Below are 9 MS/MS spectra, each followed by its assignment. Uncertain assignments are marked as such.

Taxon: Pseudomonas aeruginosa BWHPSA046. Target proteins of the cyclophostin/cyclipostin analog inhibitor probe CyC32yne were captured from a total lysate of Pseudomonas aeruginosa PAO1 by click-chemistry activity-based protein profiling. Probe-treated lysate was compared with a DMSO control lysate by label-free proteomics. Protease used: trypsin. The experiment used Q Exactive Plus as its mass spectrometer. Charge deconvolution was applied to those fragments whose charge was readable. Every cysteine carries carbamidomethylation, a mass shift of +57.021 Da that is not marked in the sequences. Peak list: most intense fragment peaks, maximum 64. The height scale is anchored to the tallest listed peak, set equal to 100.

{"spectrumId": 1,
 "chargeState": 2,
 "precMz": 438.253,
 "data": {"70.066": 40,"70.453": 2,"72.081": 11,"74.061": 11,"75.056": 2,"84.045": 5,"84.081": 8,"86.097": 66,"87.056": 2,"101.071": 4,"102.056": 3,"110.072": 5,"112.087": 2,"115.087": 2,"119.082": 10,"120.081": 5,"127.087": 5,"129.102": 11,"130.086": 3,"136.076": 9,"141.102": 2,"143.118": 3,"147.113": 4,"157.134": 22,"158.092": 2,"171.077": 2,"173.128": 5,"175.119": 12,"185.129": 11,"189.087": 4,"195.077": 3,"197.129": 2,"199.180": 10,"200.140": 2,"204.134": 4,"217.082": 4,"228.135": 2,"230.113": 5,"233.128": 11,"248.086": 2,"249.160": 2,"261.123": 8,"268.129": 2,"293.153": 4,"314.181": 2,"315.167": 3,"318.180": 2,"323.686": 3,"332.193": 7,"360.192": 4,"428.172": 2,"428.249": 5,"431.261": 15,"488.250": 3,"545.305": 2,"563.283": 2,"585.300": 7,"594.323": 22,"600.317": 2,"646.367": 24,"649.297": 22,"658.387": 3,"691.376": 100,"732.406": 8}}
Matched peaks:
y1	147.113
y2	204.134
y3	332.193
y4	431.261
y5	594.323
y6	691.376
b2	185.129
y1-18	129.102
y1-17	130.086
y3-18	314.181
y3-17	315.167
a2	157.134
internal VQ-28	200.140
internal VQ	228.135
internal PY-28	233.128
internal PY	261.123
internal PYV	360.192
internal PYVQ	488.250
Imm-P	70.066
Imm-V	72.081
Imm-Q-17	84.045
Imm-K-17	84.081
Imm-L/I	86.097
Imm-Q	101.071
Imm-Y	136.076
Possible identities:
  LAPYVQGK - 0.95
Modifications: none
Matched intensity: 66%
Bond coverage: 6 of 7

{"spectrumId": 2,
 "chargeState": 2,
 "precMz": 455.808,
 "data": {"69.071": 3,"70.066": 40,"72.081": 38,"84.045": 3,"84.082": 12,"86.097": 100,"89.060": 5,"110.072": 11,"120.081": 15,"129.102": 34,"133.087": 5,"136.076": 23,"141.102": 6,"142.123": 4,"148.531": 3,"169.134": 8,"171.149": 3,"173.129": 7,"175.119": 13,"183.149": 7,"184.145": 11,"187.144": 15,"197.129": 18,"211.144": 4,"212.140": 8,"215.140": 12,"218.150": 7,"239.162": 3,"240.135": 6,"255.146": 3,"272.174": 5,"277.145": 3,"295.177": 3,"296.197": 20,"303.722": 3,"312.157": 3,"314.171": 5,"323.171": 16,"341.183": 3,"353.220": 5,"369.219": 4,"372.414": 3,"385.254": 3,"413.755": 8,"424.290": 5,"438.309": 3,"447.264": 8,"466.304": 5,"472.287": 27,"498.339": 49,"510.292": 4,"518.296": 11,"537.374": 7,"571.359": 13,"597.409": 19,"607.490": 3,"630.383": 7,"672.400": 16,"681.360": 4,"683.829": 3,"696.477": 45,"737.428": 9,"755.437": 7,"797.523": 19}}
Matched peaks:
y1	175.119
y4	498.339
y5	597.409
y6	696.477
y7	797.523
b2	215.140
b2-18	197.129
b3-18	296.197
a2	187.144
internal PI-28	183.149
internal PI	211.144
Imm-P	70.066
Imm-V	72.081
Imm-L/I	86.097
Possible identities:
  ITVVPILR - 0.85
  something unlisted - 0.15
Modifications: none
Matched intensity: 51%
Bond coverage: 5 of 7
Protein match: Uracil phosphoribosyltransferase (upp, Q9HVE6)
Species: Pseudomonas aeruginosa

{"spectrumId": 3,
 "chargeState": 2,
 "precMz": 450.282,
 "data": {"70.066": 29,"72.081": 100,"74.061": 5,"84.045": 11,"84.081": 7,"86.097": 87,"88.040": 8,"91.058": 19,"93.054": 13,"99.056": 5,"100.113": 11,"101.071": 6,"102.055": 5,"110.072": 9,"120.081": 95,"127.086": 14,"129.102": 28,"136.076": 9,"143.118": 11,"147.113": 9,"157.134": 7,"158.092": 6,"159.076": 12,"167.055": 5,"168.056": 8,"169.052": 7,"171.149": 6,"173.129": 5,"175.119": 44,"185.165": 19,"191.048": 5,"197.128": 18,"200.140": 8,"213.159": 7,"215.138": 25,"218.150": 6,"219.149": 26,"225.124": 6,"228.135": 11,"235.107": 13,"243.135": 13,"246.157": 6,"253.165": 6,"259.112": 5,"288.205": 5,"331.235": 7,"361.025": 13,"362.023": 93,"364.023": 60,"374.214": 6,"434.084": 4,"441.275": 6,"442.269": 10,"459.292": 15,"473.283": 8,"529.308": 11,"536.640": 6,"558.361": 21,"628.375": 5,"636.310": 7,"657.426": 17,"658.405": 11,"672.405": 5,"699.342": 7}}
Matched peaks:
y1	147.113
y2	218.150
y3	331.235
y4	459.292
y5	558.361
y6	657.426
b2	243.135
b4	441.275
y1-18	129.102
y2-18	200.140
y4-17	442.269
b2-18	225.124
a1	102.055
a2	215.138
Imm-V	72.081
Imm-E-18	84.045
Imm-K-17	84.081
Imm-L/I	86.097
Imm-Q	101.071
Possible identities:
  ELVVQIAK - 0.95
Modifications: none
Matched intensity: 36%
Bond coverage: 6 of 7
Protein match: ATP-dependent RNA helicase RhlB (rhlB, Q9HXE5)
Species: Pseudomonas aeruginosa

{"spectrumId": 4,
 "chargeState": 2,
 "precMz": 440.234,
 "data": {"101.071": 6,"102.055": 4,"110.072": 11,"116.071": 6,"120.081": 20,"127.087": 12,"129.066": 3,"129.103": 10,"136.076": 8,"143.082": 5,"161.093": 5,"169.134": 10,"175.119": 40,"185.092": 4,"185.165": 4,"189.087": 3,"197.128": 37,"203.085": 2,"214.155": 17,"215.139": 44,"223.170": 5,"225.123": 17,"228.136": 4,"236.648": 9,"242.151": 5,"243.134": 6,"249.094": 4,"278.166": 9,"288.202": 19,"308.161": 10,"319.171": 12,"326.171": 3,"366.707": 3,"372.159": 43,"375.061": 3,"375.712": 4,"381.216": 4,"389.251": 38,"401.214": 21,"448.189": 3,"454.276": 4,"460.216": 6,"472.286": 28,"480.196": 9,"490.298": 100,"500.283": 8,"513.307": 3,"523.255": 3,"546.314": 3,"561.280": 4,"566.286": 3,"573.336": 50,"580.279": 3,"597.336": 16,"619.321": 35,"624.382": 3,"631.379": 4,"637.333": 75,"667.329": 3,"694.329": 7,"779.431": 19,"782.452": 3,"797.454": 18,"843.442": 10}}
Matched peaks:
y1	175.119
y2	288.202
y3	389.251
y4	490.298
y5	637.333
y5^2+	319.171
y6^2+	375.712
b2	243.134
y4-18	472.286
y4-18^2+	236.648
y5-64	573.336
y5-18	619.321
y6-18^2+	366.707
b2-18	225.123
b3-64	326.171
b3-18	372.159
a1	102.055
a2	215.139
Possible identities:
  ELM[+15.9949]TTLR - 0.95
Modifications: oxidation on M3
Matched intensity: 60%
Bond coverage: 6 of 6

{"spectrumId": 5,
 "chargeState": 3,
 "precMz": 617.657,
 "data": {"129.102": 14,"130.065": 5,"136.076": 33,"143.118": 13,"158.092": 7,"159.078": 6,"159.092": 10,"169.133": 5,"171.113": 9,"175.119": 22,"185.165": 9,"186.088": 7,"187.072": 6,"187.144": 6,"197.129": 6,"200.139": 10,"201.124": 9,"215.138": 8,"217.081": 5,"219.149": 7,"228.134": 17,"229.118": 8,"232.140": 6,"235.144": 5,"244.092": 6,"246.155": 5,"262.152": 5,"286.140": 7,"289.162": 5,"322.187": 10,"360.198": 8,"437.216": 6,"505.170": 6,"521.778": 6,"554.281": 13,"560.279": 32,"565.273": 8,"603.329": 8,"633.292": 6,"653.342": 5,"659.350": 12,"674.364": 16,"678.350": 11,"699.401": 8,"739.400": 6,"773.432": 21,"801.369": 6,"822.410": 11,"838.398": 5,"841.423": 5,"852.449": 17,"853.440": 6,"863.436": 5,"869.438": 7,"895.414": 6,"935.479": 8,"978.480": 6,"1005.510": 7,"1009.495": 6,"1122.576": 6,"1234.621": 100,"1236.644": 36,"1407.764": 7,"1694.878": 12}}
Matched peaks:
y1	175.119
y2	322.187
y3	437.216
y4	565.273
y5	678.350
y7	863.436
b6	674.364
b7	773.432
y1-17	158.092
Imm-Y	136.076
Possible identities:
  SGRPYLVTNGQLQDFR - 0.98
Modifications: none
Matched intensity: 20%
Bond coverage: 8 of 15
Protein match: Arginine N-succinyltransferase subunit alpha (astA, P80357)
Species: Pseudomonas aeruginosa

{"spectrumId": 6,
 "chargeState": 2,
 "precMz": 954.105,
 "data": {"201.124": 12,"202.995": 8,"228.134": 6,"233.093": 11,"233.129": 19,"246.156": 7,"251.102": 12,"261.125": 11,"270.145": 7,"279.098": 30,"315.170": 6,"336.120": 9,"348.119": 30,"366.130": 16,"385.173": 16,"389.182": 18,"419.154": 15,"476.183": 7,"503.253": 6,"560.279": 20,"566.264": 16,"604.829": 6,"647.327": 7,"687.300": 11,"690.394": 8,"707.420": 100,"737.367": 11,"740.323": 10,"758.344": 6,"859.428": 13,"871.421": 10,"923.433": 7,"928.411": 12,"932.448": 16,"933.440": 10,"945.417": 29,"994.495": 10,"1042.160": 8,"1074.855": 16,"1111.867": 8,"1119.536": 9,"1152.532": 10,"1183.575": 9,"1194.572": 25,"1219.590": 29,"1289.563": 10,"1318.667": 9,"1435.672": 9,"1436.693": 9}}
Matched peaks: -
Possible identities: none found

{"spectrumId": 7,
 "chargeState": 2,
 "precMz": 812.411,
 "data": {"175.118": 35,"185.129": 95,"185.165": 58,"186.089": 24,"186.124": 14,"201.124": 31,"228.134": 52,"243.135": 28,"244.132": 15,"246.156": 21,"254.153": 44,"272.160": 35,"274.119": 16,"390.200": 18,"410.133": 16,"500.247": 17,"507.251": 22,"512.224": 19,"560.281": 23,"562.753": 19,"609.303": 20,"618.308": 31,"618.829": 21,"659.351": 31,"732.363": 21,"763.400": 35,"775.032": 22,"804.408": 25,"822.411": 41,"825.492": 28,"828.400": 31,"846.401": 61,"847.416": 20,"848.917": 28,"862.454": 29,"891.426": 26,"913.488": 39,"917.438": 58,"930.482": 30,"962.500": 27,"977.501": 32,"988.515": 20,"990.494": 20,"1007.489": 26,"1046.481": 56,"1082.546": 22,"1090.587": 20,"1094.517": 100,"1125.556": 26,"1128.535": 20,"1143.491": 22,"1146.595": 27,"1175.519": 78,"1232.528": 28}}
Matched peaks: -
Possible identities: no peptide assigned

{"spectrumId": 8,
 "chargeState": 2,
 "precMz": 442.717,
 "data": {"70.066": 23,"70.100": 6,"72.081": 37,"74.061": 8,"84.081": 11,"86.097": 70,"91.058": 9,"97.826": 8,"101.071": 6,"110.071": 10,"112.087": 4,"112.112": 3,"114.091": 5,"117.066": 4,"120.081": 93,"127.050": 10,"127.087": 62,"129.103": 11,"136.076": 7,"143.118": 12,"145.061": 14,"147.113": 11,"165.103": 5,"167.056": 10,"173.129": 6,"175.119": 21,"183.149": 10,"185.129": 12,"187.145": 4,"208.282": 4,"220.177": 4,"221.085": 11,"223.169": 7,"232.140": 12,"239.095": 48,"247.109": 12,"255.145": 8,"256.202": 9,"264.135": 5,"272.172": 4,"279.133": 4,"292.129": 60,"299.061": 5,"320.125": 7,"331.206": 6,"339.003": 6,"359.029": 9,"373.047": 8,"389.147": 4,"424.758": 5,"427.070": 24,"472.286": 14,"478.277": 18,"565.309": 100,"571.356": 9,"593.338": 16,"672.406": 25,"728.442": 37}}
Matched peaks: -
Possible identities: not identified

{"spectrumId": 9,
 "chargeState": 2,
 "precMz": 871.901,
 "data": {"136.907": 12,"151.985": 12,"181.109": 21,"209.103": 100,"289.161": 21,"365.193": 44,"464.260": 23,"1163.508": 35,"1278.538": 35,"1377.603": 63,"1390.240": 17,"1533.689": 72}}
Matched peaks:
y2	289.161
y10	1163.508
y11	1278.538
y12	1377.603
y14	1533.689
b2	209.103
b4	365.193
b5	464.260
a2	181.109
Possible identities:
  HAGVVDAEATICNDNR isolated at M+1 - 0.90
Modifications: only the fixed ones
Matched intensity: 91%
Bond coverage: 5 of 15